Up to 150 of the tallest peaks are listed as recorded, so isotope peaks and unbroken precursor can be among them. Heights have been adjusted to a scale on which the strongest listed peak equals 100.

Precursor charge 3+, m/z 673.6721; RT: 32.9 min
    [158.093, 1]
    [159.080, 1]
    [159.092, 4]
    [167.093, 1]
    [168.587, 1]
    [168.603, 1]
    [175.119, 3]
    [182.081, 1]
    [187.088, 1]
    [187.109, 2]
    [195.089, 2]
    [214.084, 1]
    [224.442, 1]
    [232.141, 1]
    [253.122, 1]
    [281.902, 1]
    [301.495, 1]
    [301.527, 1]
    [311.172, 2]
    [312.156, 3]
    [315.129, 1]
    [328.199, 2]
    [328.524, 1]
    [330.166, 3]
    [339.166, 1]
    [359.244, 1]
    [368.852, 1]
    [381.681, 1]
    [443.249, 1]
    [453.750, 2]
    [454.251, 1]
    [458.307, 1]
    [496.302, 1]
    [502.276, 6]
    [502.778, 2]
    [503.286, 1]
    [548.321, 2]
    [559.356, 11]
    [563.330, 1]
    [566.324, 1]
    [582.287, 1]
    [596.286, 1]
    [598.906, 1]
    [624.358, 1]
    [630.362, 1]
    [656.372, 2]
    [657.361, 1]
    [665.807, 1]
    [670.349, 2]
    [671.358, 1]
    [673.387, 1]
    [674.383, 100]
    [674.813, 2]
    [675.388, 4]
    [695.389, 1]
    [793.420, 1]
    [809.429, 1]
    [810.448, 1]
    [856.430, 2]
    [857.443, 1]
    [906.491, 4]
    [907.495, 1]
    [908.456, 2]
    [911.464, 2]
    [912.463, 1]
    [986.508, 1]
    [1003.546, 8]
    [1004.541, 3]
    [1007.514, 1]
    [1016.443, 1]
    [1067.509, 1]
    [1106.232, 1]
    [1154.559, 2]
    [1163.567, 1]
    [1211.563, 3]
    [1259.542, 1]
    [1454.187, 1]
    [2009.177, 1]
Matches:
- KAGVENAWC[+57.0215]PPNAQHALR	near certain, 99%
Mods: carbamidomethylation on C9 | Chemical formula: C87H135N29O25S | Matched intensity: 23% | Protein match: NAD(P)/FAD-dependent oxidoreductase (OGH68_14210, A0ABY6I8F8) | Location: 318-335 | Observed mass: 2017.994 Da
Explained peaks:
y9: 1003.546
y9^2: 502.276
y8: 906.491
immonium W: 159.092
y1: 175.119
y9 M+1: 1004.541
y9^2 M+1: 502.778
b7: 670.349
y8^2: 453.750
b8: 856.430
y8 M+1: 907.495
y8^2 M+1: 454.251
y4: 496.302
y7: 809.429
y1-NH3: 158.093
b9: 1016.443
y10: 1163.567
y9-NH3: 986.508
y6: 695.389
y5: 624.358
b7 M+1: 671.358
ENA internal: 315.129
y10^2: 582.287
y3: 359.244

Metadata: The sample comes from Streptomyces peucetius subsp. caesius. Protease used: trypsin. Note that the data were acquired on Q Exactive HF with HCD fragmentation.